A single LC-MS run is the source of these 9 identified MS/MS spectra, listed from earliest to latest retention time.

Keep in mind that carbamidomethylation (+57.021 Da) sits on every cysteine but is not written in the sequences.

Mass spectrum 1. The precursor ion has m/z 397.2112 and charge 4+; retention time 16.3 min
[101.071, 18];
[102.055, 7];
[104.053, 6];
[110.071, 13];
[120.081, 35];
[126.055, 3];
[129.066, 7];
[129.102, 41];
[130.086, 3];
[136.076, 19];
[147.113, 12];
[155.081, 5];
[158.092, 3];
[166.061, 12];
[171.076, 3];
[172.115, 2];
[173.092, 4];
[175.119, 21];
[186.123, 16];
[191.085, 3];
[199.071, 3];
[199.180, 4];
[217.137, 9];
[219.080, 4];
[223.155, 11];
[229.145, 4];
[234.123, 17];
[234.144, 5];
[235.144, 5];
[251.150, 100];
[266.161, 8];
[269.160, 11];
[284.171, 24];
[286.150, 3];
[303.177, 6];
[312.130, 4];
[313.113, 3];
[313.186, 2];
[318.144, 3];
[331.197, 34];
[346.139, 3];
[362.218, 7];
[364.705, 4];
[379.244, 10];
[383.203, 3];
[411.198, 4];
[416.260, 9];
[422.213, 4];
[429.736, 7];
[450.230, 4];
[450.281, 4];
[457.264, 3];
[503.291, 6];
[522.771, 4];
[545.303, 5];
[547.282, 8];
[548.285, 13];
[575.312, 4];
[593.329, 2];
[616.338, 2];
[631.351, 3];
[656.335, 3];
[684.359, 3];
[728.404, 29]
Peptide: QSNVIADHRDFKR
Certainty: probable, 90%
Matched intensity: 21% | Backbone bonds with an ion: 4 of 12
Peaks accounted for:
175.12 → y1
450.28 → y3
429.74 → y6++
522.77 → y8++
158.09 → y1-NH3
548.29 → y4-NH3
199.07 → b2-NH3
312.13 → b3-H2O
313.11 → b3-NH3
411.20 → b4-H2O
101.07 → a1
110.07 → imm H
120.08 → imm F

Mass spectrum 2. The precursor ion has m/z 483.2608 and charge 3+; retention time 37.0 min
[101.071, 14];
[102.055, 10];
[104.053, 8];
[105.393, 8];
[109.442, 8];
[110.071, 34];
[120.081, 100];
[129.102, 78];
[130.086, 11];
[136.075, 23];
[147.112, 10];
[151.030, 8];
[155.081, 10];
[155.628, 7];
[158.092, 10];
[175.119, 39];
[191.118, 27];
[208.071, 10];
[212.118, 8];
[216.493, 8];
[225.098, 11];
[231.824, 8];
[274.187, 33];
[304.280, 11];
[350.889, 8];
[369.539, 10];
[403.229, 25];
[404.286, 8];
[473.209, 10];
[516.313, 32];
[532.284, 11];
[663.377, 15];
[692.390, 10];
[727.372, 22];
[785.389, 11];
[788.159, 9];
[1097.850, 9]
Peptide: KRVGDNDFLEVR
Certainty: probable, 90%
Matched intensity: 41% | Backbone bonds with an ion: 5 of 11
Peaks accounted for:
175.12 → y1
274.19 → y2
403.23 → y3
516.31 → y4
663.38 → y5
785.39 → b7
158.09 → y1-NH3
102.06 → imm E
120.08 → imm F

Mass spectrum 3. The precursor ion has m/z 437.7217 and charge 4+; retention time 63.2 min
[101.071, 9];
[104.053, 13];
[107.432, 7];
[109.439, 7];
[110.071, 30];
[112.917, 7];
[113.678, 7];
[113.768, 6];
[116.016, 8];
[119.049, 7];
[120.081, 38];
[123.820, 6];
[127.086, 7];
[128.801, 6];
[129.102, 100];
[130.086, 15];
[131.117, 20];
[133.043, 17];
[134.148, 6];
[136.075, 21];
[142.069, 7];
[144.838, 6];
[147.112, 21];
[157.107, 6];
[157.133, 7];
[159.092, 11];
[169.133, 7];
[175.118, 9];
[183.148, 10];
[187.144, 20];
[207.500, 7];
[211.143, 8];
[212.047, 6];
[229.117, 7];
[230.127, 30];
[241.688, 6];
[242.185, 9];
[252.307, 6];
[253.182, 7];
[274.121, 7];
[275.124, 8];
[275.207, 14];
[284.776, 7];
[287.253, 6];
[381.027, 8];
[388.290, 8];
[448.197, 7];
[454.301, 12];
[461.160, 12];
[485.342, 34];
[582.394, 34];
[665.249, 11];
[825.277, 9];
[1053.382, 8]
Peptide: LCYHFGCLDPPLKK
Certainty: probable, 90%
Matched intensity: 50% | Backbone bonds with an ion: 6 of 13
Peaks accounted for:
147.11 → y1
275.21 → y2
388.29 → y3
485.34 → y4
582.39 → y5
274.12 → b2
129.10 → y1-H2O
130.09 → y1-NH3
448.20 → YHF internal
461.16 → CYH internal
110.07 → imm H
120.08 → imm F
133.04 → imm C(cam)
136.08 → imm Y

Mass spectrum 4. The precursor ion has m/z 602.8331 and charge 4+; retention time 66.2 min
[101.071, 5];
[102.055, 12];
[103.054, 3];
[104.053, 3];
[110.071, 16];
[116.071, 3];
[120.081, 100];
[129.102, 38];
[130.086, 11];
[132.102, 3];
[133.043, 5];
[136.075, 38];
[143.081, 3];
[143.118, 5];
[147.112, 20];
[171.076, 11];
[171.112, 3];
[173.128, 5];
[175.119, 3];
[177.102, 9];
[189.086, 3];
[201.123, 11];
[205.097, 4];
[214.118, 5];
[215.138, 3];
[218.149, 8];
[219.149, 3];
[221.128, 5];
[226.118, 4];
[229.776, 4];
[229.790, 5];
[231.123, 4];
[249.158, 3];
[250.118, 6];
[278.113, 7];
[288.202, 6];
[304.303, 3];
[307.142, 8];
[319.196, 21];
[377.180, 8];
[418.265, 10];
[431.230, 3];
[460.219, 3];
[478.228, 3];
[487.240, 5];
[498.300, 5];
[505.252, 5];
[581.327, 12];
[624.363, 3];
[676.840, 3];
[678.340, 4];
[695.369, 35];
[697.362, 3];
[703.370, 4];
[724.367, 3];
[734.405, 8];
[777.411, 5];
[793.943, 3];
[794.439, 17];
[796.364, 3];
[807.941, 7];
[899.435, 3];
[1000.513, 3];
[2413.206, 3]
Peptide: LIRDKVAGHSLGYGFVNYVTAK
Certainty: probable, 90%
Matched intensity: 73% | Backbone bonds with an ion: 10 of 21
Peaks accounted for:
147.11 → y1
218.15 → y2
319.20 → y3
418.27 → y4
581.33 → y5
695.37 → y6
794.44 → y7
498.30 → b4
624.36 → b12++
734.41 → b14++
807.94 → b15++
129.10 → y1-H2O
130.09 → y1-NH3
201.12 → y2-NH3
678.34 → y6-NH3
777.41 → y7-NH3
143.12 → VA-CO internal
171.11 → VA internal
177.10 → GF-CO internal
205.10 → GF internal
214.12 → VN internal
250.12 → NY-CO internal
278.11 → NY internal
377.18 → VNY internal
478.23 → NYVT internal
110.07 → imm H
120.08 → imm F
136.08 → imm Y

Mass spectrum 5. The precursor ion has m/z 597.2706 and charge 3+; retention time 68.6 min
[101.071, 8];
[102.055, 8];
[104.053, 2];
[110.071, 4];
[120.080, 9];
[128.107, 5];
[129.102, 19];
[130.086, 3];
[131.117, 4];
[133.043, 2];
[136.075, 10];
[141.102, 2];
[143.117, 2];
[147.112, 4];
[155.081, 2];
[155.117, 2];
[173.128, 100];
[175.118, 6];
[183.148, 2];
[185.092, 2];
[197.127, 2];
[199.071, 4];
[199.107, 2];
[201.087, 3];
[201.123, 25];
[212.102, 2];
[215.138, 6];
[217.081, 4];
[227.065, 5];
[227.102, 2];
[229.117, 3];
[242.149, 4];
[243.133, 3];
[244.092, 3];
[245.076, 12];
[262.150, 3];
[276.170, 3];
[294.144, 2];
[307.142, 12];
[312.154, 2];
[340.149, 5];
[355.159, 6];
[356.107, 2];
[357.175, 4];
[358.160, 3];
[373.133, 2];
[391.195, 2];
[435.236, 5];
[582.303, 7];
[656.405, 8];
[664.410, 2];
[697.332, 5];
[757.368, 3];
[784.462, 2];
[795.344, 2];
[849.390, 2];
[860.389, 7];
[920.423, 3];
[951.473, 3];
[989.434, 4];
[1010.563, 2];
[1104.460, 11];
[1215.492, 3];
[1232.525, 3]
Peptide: SLEDLQDEYDFKCK
Certainty: confident, 99%
Matched intensity: 78% | Backbone bonds with an ion: 10 of 13
Peaks accounted for:
147.11 → y1
307.14 → y2
435.24 → y3
582.30 → y4
697.33 → y5
860.39 → y6
989.43 → y7
1104.46 → y8
1232.53 → y9
795.34 → y12++
201.12 → b2
129.10 → y1-H2O
130.09 → y1-NH3
1215.49 → y9-NH3
312.15 → b3-H2O
173.13 → a2
215.14 → LE-CO internal
217.08 → ED-CO internal
227.07 → ED-H2O internal
229.12 → DL internal
242.15 → LQ internal
243.13 → LE internal
244.09 → QD internal
245.08 → ED internal
276.17 → FK internal
340.15 → LED-H2O internal
357.18 → DLQ internal
358.16 → LED internal
373.13 → QDE internal
391.20 → DFK internal
101.07 → imm Q
102.06 → imm E
120.08 → imm F
133.04 → imm C(cam)
136.08 → imm Y

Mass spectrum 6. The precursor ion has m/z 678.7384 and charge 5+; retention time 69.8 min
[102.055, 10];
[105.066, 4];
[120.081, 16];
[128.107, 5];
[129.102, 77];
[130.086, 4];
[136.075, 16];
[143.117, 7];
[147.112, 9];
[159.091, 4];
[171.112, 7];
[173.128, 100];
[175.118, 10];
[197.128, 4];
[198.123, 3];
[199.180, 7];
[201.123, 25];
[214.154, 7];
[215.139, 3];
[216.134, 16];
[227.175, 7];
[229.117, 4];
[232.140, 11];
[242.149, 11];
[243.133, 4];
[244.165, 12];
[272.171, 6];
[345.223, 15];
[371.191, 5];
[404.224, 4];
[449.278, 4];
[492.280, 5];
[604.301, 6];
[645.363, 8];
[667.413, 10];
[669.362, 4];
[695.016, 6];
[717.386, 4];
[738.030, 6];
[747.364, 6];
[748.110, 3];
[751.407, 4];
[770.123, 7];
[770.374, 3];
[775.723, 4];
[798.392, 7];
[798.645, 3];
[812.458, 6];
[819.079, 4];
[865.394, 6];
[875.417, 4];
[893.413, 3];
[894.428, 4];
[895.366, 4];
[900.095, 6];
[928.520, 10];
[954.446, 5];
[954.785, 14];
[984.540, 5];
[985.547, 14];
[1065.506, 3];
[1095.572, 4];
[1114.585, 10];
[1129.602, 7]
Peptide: SILSKYDEELEGERPHSFRLEQGGTADGLR
Certainty: probable, 90%
Matched intensity: 40% | Backbone bonds with an ion: 8 of 29
Peaks accounted for:
175.12 → y1
345.22 → y3
695.02 → y19+++
738.03 → y20+++
775.72 → y21+++
900.10 → y24+++
954.45 → y25+++
201.12 → b2
1065.51 → b9
173.13 → a2
371.19 → LEQ internal
492.28 → LSKY internal
102.06 → imm E
120.08 → imm F
136.08 → imm Y
954.79 → y25+++ isotope

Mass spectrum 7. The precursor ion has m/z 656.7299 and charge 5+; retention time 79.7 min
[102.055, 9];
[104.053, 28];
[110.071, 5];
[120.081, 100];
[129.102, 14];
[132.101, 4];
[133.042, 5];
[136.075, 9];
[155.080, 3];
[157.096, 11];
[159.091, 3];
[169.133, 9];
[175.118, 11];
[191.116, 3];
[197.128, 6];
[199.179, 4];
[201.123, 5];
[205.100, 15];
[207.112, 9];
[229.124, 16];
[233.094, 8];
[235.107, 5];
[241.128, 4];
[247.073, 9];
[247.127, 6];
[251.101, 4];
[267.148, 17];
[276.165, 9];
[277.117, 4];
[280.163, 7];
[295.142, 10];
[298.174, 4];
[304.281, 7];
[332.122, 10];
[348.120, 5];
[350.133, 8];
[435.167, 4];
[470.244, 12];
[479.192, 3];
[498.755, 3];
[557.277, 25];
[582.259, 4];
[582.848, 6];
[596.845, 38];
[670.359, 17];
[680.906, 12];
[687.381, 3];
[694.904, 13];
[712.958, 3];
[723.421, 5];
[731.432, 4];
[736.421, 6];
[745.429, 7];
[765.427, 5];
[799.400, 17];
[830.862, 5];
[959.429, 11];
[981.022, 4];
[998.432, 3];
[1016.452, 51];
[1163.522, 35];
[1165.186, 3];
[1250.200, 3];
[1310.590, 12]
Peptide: TRAGGVGGLRVPAPVTMDSFFFGCELSGHTR
Certainty: probable, 90%
Matched intensity: 81% | Backbone bonds with an ion: 13 of 30
Peaks accounted for:
175.12 → y1
276.17 → y2
470.24 → y4
557.28 → y5
670.36 → y6
799.40 → y7
959.43 → y8
1016.45 → y9
1163.52 → y10
582.26 → y10++
1310.59 → y11
596.85 → b13++
694.90 → b15++
745.43 → b16++
241.13 → b2-NH3
736.42 → b16-H2O++
129.10 → GV-CO internal
157.10 → GV internal
169.13 → VP-CO internal
197.13 → VP internal
201.12 → VT internal
205.10 → TM-CO internal
207.11 → SF-CO internal
233.09 → TM internal
235.11 → SF internal
247.07 → MD internal
267.15 → FF-CO internal
280.16 → PVT-H2O internal
295.14 → FF internal
298.17 → PVT internal
332.12 → DSF-H2O internal
348.12 → TMD internal
350.13 → DSF internal
102.06 → imm E
104.05 → imm M
110.07 → imm H
120.08 → imm F
133.04 → imm C(cam)

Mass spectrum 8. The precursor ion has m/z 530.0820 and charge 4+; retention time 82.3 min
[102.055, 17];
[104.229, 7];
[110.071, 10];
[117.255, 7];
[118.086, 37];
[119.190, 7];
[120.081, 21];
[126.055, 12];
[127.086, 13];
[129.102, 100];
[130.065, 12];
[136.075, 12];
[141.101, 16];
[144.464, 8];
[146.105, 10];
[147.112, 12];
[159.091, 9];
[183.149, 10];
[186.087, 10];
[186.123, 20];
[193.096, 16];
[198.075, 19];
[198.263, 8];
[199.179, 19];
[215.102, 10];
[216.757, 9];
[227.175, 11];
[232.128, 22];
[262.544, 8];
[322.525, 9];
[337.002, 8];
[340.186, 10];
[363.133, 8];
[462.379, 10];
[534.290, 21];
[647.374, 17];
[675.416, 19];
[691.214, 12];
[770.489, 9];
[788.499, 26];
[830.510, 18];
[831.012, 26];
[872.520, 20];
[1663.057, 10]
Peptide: KFTLGKIPLKPPPLELLNV
Certainty: probable, 90%
Matched intensity: 36% | Backbone bonds with an ion: 5 of 18
Peaks accounted for:
118.09 → y1
232.13 → y2
675.42 → b6
788.50 → b7
830.51 → b15++
215.10 → y2-NH3
770.49 → b7-H2O
340.19 → PLE internal
534.29 → PPPLE internal
647.37 → PPPLEL internal
102.06 → imm E
120.08 → imm F
831.01 → b15++ isotope

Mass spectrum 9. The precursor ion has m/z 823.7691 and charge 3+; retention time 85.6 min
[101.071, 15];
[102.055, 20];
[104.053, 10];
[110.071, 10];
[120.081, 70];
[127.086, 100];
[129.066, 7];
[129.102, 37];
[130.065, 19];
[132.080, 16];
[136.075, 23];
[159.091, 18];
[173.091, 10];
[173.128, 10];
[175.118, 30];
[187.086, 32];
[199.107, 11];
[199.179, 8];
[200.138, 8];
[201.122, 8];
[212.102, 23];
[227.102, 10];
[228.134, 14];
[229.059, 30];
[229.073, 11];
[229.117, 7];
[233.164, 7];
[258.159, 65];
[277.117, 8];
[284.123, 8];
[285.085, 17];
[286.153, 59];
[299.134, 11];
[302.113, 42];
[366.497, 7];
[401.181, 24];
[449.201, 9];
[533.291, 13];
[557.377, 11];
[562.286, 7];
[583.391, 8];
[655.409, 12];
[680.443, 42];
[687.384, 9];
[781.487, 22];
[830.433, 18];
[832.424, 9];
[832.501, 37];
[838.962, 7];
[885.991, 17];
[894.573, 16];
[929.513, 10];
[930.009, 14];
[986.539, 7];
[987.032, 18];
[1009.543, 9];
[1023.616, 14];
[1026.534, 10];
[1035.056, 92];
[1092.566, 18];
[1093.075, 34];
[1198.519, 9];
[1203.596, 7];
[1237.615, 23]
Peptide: VWDPNSPLTDRQIDQFLVVAR
Certainty: probable, 90%
Matched intensity: 41% | Backbone bonds with an ion: 8 of 20
Peaks accounted for:
175.12 → y1
557.38 → y5
832.50 → y7
885.99 → y15++
929.51 → y16++
986.54 → y17++
1035.06 → y18++
1092.57 → y19++
286.15 → b2
401.18 → b3
1026.53 → y18-NH3++
258.16 → a2
299.13 → PNS internal
101.07 → imm Q
120.08 → imm F
159.09 → imm W
930.01 → y16++ isotope
1093.08 → y19++ isotope

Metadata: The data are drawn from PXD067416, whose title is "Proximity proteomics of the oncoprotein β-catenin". The sample analysed here came from Homo sapiens. Recorded for this sample: strain: HEK293T; material: cells, streptavidin pull-down of biotinylated proteins; treatment: biotin; dose: 500 µM biotin; time: 3 h biotin labelling; medium: DMEM with 10% fetal bovine serum. Digestion was done with trypsin. The fragmentation method was HCD, and the measurements were made on LTQ Orbitrap Velos.